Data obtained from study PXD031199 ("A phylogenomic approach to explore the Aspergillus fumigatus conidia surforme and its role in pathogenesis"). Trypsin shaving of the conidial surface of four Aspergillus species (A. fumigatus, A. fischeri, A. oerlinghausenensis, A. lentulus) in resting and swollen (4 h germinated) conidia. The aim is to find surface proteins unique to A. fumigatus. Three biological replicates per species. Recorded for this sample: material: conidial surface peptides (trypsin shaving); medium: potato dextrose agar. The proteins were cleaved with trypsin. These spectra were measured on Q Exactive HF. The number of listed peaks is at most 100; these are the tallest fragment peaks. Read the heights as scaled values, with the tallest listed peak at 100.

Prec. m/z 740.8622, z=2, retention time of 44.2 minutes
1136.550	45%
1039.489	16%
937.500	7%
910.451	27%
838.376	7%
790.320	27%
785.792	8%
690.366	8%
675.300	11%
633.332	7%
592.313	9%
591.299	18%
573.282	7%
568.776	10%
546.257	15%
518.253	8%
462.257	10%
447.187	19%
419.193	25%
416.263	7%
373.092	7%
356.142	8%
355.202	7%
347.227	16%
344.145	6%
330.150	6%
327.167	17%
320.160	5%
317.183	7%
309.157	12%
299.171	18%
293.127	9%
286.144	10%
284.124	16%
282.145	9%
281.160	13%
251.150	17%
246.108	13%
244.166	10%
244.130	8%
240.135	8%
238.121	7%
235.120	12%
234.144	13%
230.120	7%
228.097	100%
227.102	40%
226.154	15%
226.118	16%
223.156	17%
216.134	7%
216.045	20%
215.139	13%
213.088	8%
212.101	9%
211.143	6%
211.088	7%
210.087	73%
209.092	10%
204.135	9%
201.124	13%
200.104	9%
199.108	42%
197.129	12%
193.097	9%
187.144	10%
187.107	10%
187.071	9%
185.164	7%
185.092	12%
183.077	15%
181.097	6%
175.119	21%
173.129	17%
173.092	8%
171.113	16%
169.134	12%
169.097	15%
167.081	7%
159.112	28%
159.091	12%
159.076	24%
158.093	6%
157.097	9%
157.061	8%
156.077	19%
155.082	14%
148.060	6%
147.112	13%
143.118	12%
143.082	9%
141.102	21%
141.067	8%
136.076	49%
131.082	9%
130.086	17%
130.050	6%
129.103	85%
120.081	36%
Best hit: ASSVPEGYVEDLSK
Estimated probability: 99%
Modified residues: none | Error: +0.4 ppm | Explained intensity: 38% | Observed mass: 1479.710 Da | Residues the ladder does not order: A1-S2, G7-Y8
Assignments: 147.112 y1, 234.144 y2, 347.227 y3, 462.257 y4, 591.299 y5, 690.366 y6, 910.451 y8, 1039.489 y9, 1136.550 y10, 568.776 y10 2+, 159.076 b2, 246.108 b3, 129.103 y1-H2O, 130.086 y1-NH3, 216.134 y2-H2O, 573.282 y5-H2O, 141.067 b2-H2O, 228.097 b3-H2O, 327.167 b4-H2O, 131.082 a2, 284.124 PEG internal, 320.160 GYV internal, 344.145 VED internal, 447.187 PEGY internal, 546.257 PEGYV internal, 675.300 PEGYVE internal, 136.076 Y immonium